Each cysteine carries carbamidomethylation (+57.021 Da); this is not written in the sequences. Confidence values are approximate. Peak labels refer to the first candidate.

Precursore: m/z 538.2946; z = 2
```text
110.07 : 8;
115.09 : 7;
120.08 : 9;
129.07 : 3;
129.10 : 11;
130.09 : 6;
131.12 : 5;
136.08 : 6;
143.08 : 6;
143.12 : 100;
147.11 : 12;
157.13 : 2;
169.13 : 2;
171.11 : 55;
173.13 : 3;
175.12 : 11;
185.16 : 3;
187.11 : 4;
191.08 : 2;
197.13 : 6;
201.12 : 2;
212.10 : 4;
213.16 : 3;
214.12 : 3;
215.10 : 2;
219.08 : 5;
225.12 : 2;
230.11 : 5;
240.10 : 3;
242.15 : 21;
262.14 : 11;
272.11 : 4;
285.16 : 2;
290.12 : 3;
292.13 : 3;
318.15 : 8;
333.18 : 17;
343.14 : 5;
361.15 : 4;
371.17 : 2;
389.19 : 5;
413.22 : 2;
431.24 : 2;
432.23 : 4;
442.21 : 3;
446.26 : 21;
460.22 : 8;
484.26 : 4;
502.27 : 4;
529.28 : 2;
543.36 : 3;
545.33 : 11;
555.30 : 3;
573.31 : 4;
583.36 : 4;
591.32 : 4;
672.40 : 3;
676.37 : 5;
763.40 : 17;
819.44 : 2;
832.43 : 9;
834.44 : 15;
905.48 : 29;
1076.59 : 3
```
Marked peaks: y1 +K = 147.11; y2 +D = 262.14; y3 +A = 333.18; y4 +L = 446.26; y5 +V = 545.33; y6 +M = 676.37; y7 +S = 763.40; y8 +A = 834.44; y9 +A = 905.48; b2 +AV = 171.11; b3 +A = 242.15; y1-H2O = 129.10; y1-NH3 = 130.09; a2 = 143.12; internal-AA-CO = 115.09; internal-AA = 143.08; internal-VL-CO = 185.16; internal-SM-CO = 191.08; internal-AAS-H2O = 212.10; internal-VL = 213.16; internal-SM = 219.08; internal-AAS = 230.11; internal-ASM-H2O = 272.11; internal-ASM = 290.12; internal-SMV = 318.15; internal-AASM = 361.15; internal-ASMV = 389.19; internal-SMVL = 431.24
First choice: AVAASMVLADK [99%]
Precursor error: +0.3 ppm | Share of listed intensity explained: 73% | Bonds covered: 9 of 10 | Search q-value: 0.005 | Specificity: one end was not made by the enzyme

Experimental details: Organisms in this study: Spodoptera frugiperda and Trichoplusia ni. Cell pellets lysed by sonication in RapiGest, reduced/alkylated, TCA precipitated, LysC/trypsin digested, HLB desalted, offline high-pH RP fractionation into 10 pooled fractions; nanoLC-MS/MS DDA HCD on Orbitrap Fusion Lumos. Experimental condition: strain: Sf21; material: cells; extract: tryptic peptides, high pH reversed-phase prefractionated; method: MaxQuant Andromeda peak list, HCD FTMS. The proteins were cleaved with trypsin. The software merged each recognised isotope cluster into one peak at charge 1.